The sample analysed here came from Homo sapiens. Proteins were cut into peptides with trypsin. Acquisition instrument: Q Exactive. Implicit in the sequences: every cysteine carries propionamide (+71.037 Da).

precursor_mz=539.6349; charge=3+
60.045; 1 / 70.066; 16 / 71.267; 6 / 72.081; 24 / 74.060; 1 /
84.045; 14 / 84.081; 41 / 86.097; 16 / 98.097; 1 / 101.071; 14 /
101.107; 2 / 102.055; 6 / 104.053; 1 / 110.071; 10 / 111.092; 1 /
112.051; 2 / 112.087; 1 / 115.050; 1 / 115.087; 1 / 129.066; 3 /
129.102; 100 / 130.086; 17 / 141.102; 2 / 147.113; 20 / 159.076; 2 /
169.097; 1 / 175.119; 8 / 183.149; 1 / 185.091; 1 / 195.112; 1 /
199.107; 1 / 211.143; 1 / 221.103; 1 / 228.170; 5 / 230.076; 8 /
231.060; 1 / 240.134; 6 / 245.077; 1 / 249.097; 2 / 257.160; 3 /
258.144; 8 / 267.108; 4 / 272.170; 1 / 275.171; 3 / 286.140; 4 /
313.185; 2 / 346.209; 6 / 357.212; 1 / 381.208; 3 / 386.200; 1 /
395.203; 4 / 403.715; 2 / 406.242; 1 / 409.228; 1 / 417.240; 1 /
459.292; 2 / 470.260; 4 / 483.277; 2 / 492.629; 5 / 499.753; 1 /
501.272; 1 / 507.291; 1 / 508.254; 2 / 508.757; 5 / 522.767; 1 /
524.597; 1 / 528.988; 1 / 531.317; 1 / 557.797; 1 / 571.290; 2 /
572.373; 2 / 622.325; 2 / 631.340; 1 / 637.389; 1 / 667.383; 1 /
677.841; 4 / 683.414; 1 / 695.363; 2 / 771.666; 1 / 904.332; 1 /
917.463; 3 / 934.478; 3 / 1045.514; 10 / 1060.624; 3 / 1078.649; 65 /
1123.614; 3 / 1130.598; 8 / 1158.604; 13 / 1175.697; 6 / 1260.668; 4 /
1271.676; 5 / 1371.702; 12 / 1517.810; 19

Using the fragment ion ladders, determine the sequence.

Precursor (3+) at m/z 539.6349: neutral mass 1615.883 Da.

Take water plus a proton (19.018) as the start and read the y series from the C-terminus:
y1 147.113: +128.095 = K
y2 275.171: +128.058 = Q
y3 346.209: +71.038 = A
y4 459.292: +113.083 = L/I
y5 572.373: +113.081 = L/I
y ion 1123.614: +551.241 = unidentified residues
y ion 1260.668: +137.054 = H
y ion 1517.810: +257.142 = a gap (could be E + K, or R + T, in either order)
From: last y ion; to: whole peptide (MH+); difference: 99.08 = V

The b series goes from the N-terminus, and its starting value is a proton (1.007):
b2 228.170: +227.163 = a gap (could be K + V, in either order)
b3 357.212: +129.042 = E
b ion 917.463: +560.251 = unidentified residues
b ion 1045.514: +128.051 = Q
b ion 1158.604: +113.090 = L/I
b ion 1271.676: +113.072 = L/I
From the last b ion up to MH+ less water: 327.20 = unidentified residues

From b 228.170, y 1517.810 and the neutral mass: 128.08 = K
From b 917.463, y 1123.614 and the neutral mass: 423.18 = unidentified residues

These singly charged ions give only part of the sequence: VKEH<423.18>QLLAQK. L is written for L/I.

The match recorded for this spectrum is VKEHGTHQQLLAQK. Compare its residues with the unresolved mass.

423.18: GTHQ, 423.187 by calculation
Peptide mass: 1615.879 Da (calculated).

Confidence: 99%
Peak identities: 147.11 (y1) | 74.06 (y1++) | 275.17 (y2) | 346.21 (y3) | 459.29 (y4) | 572.37 (y5) | 483.28 (y8++) | 1123.61 (y10) | 1260.67 (y11) | 695.36 (y12++) | 1517.81 (y13) | 228.17 (b2) | 357.21 (b3) | 395.20 (b7++) | 917.46 (b8) | 1045.51 (b9) | 1158.60 (b10) | 1271.68 (b11) | 129.10 (y1-H2O) | 130.09 (y1-NH3) | 257.16 (y2-H2O) | 258.14 (y2-NH3) | 683.41 (y6-NH3) | 406.24 (y7-NH3++) | 622.33 (y11-NH3++) | 1371.70 (y12-H2O) | 211.14 (b2-NH3) | 386.20 (b7-H2O++) | 571.29 (b10-NH3++) | 1130.60 (a10) | 313.19 (internal LAQ) | 72.08 (Imm-V) | 84.05 (Imm-E-H2O) | 84.08 (Imm-K-NH3) | 86.10 (Imm-L/I) | 101.07 (Imm-Q) | 101.11 (Imm-K) | 102.06 (Imm-E) | 110.07 (Imm-H)